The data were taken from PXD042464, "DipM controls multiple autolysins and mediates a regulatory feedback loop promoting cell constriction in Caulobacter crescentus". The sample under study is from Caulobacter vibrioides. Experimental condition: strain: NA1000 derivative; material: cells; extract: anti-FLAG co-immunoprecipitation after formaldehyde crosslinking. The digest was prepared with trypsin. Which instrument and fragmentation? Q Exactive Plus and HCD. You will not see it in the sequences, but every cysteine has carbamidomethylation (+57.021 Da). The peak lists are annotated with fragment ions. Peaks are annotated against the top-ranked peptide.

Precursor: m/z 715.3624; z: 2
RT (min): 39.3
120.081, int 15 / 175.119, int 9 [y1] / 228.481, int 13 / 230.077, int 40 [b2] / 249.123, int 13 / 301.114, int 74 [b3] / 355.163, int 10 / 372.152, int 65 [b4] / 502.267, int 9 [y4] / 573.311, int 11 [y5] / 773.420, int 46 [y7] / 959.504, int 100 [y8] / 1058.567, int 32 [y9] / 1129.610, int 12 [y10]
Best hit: DNAAVWSIAQAQR
How sure: near certain
Modifications: none
Chemical formula: C61H96N20O20
Error: -0.5 ppm
Backbone bonds with an ion: 8 of 12
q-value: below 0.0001
Protein: Flagellin (fljJ, A0A0H3C8A4)
Protein's organism: Caulobacter vibrioides